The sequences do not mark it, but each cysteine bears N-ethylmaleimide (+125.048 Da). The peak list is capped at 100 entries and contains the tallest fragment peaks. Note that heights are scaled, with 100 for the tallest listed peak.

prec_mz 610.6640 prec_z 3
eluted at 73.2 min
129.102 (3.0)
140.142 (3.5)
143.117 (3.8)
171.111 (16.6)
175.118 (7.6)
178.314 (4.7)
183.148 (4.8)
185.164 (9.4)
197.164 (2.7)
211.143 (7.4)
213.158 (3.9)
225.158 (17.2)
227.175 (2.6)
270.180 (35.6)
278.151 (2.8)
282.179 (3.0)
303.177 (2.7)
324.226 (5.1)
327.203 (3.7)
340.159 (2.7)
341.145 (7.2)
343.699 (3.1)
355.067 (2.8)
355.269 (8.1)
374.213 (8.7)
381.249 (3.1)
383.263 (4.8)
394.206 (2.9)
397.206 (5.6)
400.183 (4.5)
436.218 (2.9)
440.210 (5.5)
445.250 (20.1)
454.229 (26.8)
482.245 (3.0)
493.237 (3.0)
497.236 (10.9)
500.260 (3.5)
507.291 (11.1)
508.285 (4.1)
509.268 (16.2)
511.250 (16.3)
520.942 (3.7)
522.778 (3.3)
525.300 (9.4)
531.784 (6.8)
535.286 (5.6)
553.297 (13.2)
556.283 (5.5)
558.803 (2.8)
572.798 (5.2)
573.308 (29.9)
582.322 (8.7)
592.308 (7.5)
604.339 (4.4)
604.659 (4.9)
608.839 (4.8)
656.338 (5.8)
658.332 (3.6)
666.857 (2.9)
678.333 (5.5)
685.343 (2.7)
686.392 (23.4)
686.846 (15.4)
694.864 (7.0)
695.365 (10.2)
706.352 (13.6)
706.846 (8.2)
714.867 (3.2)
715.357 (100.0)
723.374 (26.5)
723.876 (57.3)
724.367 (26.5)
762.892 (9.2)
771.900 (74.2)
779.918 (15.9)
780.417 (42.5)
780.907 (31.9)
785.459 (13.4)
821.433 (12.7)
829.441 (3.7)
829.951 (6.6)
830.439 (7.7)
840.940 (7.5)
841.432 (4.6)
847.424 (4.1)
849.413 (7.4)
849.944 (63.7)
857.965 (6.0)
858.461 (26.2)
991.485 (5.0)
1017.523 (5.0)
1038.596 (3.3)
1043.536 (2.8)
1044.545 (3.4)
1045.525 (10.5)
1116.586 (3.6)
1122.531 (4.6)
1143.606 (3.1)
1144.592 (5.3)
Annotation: y1 +R at 175.118, y2 +Q at 303.177, y3 +A at 374.213, y4 +A at 445.250, y5 +Q at 573.308, y6 +L at 686.392, y6²⁺ at 343.699, y7 +V at 785.459, y10 +GPV at 1038.596, y15²⁺ at 724.367, y16²⁺ +I at 780.907, y16³⁺ at 520.942, y17²⁺ +V at 830.439, b2 +IG at 171.111, b3 +V at 270.180, b4 +I at 383.263, b10 at 849.413, b12 +PV at 1045.525, b13 +V at 1144.592, y5-NH3 at 556.283, y13-H2O²⁺ at 658.332, y14-H2O²⁺ at 686.846, y15-H2O²⁺ at 715.357, y16-H2O²⁺ at 771.900, y17-H2O²⁺ at 821.433, y18-H2O²⁺ at 849.944, a2 at 143.117, a4 at 355.269, a12 at 1017.523, precursor-H2O³⁺ at 604.659, int VI-CO at 185.164, int VI at 213.158, int GVIG at 327.203
Best candidate: IGVIGGDGVGPVVLQAAQR + an aluminium ion in place of three protons (+23.958 Da) (site open)
How sure: highly likely, 90%
Observed mass: 1828.970 Da

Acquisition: The study's record names Yarrowia lipolytica and Rhodotorula toruloides. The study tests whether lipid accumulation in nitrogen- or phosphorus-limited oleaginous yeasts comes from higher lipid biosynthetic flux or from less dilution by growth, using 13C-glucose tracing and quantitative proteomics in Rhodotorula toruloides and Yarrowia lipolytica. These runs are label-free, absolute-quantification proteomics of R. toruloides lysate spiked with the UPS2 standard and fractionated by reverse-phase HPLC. Sample details: strain: IFO0880; material: cells; method: label-free data-dependent acquisition, Orbitrap Fusion Lumos. The protease used was trypsin. Which fragmentation method? HCD.